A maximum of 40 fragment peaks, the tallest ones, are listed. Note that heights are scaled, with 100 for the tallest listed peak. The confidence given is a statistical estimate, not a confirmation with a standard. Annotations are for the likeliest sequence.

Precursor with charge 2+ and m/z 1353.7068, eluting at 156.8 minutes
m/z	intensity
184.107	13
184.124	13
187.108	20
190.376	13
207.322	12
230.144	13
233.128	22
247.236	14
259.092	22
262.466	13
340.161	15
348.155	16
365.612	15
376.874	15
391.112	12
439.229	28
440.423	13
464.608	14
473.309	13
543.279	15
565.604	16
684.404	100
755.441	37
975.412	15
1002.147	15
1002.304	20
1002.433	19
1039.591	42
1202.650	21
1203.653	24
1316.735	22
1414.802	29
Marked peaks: y5+ = 473.31 | y7+ = 684.40 | y8+ = 755.44 | y11+ = 1039.59 | y12+ = 1202.65 | y14+ = 1414.80 | b2+ = 187.11 | APNG internal = 340.16 | PYS internal = 348.16 | PNGAV internal = 439.23 | y12+ isotope = 1203.65
Candidate sequences: {"SVEEPYSTTGGLAVLYGNLAPNGAVVK": 0.90}
Molecular formula: C121H192N30O40; Calculated monoisotopic mass: 2705.3912 Da; Error: +2.9 ppm; Intensity explained: 51%; Bonds covered: 7 of 26; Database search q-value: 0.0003; Taxon: Chlorobaculum tepidum; Observed mass: 2705.399 Da; Residues whose order the peaks leave open: S1-V2, E3-A13, V14-L15, G17-L19, P21-N22, G23-K27

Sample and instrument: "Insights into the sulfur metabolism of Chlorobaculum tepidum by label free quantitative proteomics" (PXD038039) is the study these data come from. The sample material stems from Chlorobaculum tepidum TLS. Experimental condition: material: whole cell lysate; time: 40 hours post incubation. The proteins were cleaved with trypsin. Fragmentation by HCD.